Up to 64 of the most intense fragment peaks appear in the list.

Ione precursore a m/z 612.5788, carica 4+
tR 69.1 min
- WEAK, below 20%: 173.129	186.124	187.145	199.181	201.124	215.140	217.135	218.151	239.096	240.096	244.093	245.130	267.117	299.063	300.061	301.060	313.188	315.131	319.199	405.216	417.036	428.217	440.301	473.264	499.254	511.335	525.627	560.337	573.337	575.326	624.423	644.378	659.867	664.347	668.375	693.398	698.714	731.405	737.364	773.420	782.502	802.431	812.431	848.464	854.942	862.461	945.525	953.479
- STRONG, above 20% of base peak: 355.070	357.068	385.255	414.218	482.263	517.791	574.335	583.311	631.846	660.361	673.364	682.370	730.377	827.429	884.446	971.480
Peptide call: RALVAIGTHDLDTLSGPFTYTAK (prob. 99%)
Formula: C110H175N29O34
Precursor mass error: +0.2 ppm
Share of listed intensity explained: 59%
Protein's organism: Mus musculus
Residues whose order the peaks leave open: R1-V4, G7-T8, H9-D10, A22-K23
Annotation:
- 187.145: internal TL-CO
- 201.124: y2-NH3
- 215.140: internal TL
- 217.135: internal PF-CO
- 218.151: y2
- 245.130: internal PF
- 319.199: y3
- 405.216: y7-H2O^2
- 414.218: y7^2
- 440.301: b4
- 482.263: y4
- 511.335: b5
- 517.791: b10^2
- 574.335: b11^2
- 583.311: y5
- 624.423: b6
- 631.846: b12^2
- 673.364: b13-H2O^2
- 682.370: b13^2
- 730.377: y6
- 773.420: b15-H2O^2
- 782.502: b8
- 802.431: b16-NH3^2
- 827.429: y7
- 884.446: y8
- 953.479: y9-H2O
- 971.480: y9

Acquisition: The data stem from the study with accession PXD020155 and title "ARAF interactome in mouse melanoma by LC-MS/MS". The sample comes from Mus musculus. Recorded for this sample: strain: NRAS-mutated mouse melanoma cells; material: cultured melanoma cells; medium: HAM F-12 with 10% fetal bovine serum; extract: anti-ARAF immunoprecipitation, on-bead tryptic digest. Digestion enzyme: trypsin. MS instrument: Q Exactive HF-X | fragmentation: HCD.